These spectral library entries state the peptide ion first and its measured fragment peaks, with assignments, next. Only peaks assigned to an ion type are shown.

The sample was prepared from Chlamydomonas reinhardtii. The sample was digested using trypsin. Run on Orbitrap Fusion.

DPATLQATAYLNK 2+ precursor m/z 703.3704
129.10:24 [y1-H2O]; 136.08:16 [Y immonium]; 147.11:14 [y1]; 169.10:14 [internal-PA]; 185.09:48 [a2];
213.09:46 [b2]; 215.14:15 [internal-TL]; 244.13:18 [y2-NH3]; 252.13:17 [internal-PAT-H2O]; 261.16:42 [y2];
266.11:21 [b3-H2O]; 270.14:20 [internal-PAT]; 284.12:85 [b3]; 357.18:16 [a4]; 367.16:73 [b4-H2O];
374.24:25 [y3]; 385.17:83 [b4]; 480.25:41 [b5-H2O]; 498.26:26 [b5]; 537.30:37 [y4];
626.31:24 [b6]; 645.86:14 [y12++]; 694.36:34 [prec-H2O++]; 709.39:39 [y6]; 780.42:67 [y7];
891.46:14 [y8-NH3]; 908.48:78 [y8]; 1021.57:100 [y9]; 1122.61:45 [y10]; 1193.65:14 [y11]
Probability: 99%

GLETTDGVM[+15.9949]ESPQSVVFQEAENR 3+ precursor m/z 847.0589
120.08:13 [F immonium]; 143.12:31 [a2]; 171.11:13 [b2]; 175.12:15 [y1]; 185.09:8 [internal-SP];
226.12:23 [internal-PQ]; 289.16:18 [y2]; 295.14:27 [internal-SPQ-H2O]; 300.15:7 [b3]; 313.15:14 [internal-SPQ];
364.12:8 [internal-M[+15.9949]ES]; 364.67:14 [y6-H2O++]; 401.20:8 [b4]; 418.20:10 [y3]; 447.21:6 [y7++];
484.24:7 [b5-H2O]; 489.24:37 [y4]; 600.27:13 [y5-H2O]; 618.28:28 [y5]; 702.35:23 [y12++];
729.32:17 [y6-NH3]; 746.34:40 [y6]; 755.36:9 [b8-H2O]; 773.37:14 [b8]; 893.41:100 [y7];
992.48:62 [y8]; 1118.46:7 [b11-H2O]; 1136.48:10 [b11]; 1178.58:30 [y10]; 1403.69:15 [y12]
Probability: 99%

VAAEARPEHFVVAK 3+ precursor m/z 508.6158
110.07:5 [H immonium]; 120.08:11 [F immonium]; 129.10:19 [y1-H2O]; 130.09:8 [y1-NH3]; 143.12:48 [a2];
147.11:16 [y1]; 171.11:31 [b2]; 200.14:4 [y2-H2O]; 201.09:3 [internal-AE]; 201.12:4 [y2-NH3];
218.15:24 [y2]; 317.22:14 [y3]; 416.29:7 [y4]; 451.91:4 [y12+++]; 475.59:6 [y13+++];
554.78:22 [b10++]; 563.35:4 [y5]; 577.33:22 [y10++]; 604.31:15 [b11++]; 632.84:3 [y11-H2O++];
641.85:12 [y11++]; 642.35:12 [y11++ iso1]; 677.37:100 [y12++]; 703.88:4 [y13-H2O++]; 712.89:100 [y13++];
926.51:4 [y8]; 1108.55:4 [b10]; 1207.62:4 [b11]
Probability: 99%